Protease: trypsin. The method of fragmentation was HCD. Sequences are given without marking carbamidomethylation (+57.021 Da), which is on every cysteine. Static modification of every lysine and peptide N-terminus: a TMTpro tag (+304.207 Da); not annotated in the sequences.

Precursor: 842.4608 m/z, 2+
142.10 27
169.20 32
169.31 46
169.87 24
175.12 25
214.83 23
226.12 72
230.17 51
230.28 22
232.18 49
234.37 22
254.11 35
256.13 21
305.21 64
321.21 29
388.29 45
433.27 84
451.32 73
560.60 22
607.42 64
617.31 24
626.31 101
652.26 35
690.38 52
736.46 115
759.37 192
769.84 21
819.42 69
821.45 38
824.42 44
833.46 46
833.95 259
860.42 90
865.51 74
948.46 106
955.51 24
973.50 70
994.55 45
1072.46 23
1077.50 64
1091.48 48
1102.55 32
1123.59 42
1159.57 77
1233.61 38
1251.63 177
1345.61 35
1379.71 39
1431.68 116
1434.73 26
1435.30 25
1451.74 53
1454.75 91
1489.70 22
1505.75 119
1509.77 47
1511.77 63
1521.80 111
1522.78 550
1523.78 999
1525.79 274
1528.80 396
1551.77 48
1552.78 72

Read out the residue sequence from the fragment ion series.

With m/z 842.4608 and charge 2+, the precursor has a neutral mass of 1682.907 Da.

y series, reading in from the C-terminus, initial value water plus a proton (19.018):
y1 451.32: +432.30 = K(+304.21)
y2 607.42: +156.10 = R
y3 736.46: +129.04 = E
y4 865.51: +129.05 = E
y5 994.55: +129.04 = E
y6 1123.59: +129.04 = E
Delta mass, final y ion to intact peptide (MH+): 560.32 = perhaps Q + Q, after taking off the terminal +304.21

From the N-terminus, the b series, with one proton (1.007) as its origin:
b1 433.27: +432.26 = Q with the terminal +304.21
b3 690.38: +257.11 = a gap consistent with A + W, or E + Q
b4 819.42: +129.04 = E
b5 948.46: +129.04 = E
b6 1077.50: +129.04 = E
b7 1233.61: +156.11 = R
What is left from the last b ion to MH+ less water: 432.29 = K(+304.21)

b 433.27 plus y 1123.59 differs from the neutral mass plus two protons by 128.06 = Q

The matching peptide is QQEEEERK; 1682.908 Da is its calculated mass.

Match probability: 99%
Matched peaks: 305.21 = cleaved tag, 433.27 = b1, 451.32 = y1, 607.42 = y2, 617.31 = b7 2+, 690.38 = b3, 736.46 = y3, 819.42 = b4, 833.46 = precursor-H2O 2+, 833.95 = precursor-NH3 2+, 865.51 = y4, 948.46 = b5, 994.55 = y5, 1077.50 = b6, 1123.59 = y6, 1233.61 = b7